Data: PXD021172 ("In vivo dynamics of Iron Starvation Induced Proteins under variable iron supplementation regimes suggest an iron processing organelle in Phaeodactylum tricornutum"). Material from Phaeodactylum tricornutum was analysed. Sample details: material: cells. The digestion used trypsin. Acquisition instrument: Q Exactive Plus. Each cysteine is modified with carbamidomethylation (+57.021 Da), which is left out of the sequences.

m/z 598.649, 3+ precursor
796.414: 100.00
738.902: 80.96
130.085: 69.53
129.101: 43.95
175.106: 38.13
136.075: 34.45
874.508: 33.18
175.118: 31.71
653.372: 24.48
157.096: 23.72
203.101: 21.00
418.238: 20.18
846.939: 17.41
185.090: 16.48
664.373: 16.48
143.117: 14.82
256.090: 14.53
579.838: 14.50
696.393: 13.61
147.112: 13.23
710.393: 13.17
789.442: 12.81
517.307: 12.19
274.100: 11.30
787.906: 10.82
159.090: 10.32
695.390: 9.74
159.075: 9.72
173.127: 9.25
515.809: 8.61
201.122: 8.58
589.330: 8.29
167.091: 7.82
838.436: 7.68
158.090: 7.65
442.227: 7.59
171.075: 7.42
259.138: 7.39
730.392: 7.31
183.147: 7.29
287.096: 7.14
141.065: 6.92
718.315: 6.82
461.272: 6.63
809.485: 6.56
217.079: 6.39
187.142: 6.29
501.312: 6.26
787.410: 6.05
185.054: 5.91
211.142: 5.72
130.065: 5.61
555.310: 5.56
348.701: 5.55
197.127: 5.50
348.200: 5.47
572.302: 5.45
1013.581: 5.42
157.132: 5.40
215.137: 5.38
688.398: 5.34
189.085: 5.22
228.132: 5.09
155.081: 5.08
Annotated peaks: 796.414 = y14(2+), 738.902 = y13(2+), 175.106 = a2, 874.508 = y8, 175.118 = y1, 653.372 = y11(2+), 203.101 = b2, 418.238 = y4, 846.939 = y15(2+), 185.090 = b2-H2O, 664.373 = y6, 256.090 = internal-TDG-H2O, 579.838 = y10(2+), 710.393 = y12(2+), 517.307 = y5, 274.100 = internal-TDG, 787.906 = y14-NH3(2+), 515.809 = y9(2+), 158.090 = y1-NH3, 259.138 = y2-NH3, 730.392 = y13-NH3(2+), 183.147 = internal-PI-CO, 287.096 = internal-DGN, 217.079 = internal-TD, 787.410 = y14-H2O(2+), 211.142 = internal-PI, 1013.581 = y9-NH3, 189.085 = internal-TD-CO
Peptide candidates:
1. TTDGNFQRPIFVAATR, 99%
PTMs: none | Matched intensity: 57% | Protein's organism: Phaeodactylum tricornutum